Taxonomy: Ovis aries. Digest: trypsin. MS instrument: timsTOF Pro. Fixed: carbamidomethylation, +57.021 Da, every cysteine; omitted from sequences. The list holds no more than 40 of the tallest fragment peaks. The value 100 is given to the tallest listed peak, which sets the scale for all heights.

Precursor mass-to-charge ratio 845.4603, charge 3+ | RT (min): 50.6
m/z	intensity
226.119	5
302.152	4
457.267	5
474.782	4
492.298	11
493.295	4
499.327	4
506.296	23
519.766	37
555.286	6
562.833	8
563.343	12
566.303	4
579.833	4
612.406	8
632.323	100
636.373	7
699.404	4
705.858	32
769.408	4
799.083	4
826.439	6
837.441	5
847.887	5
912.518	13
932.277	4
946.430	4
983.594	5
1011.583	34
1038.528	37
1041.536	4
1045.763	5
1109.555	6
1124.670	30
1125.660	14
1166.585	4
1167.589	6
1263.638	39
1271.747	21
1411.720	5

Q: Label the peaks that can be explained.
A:
826.44	y6
1038.53	y8 +PD
519.77	y8++
1109.56	y9 +A
555.29	y9++
1166.59	y10 +G
1263.64	y11 +P
632.32	y11++
705.86	y12++ +F
499.33	b5
612.41	b6 +L
912.52	b9 +ADN
1011.58	b10 +V
506.30	b10++
1124.67	b11 +I
562.83	b11++
1271.75	b12 +F
636.37	b12++
983.59	a10
226.12	internal-PGA
302.15	internal-FPG
1167.59	y10 isotope

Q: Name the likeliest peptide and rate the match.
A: {"KGTVLLADNVIFPGAPDFLEYVR": 0.99}

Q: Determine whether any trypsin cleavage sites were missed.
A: It contains 1, located after K1.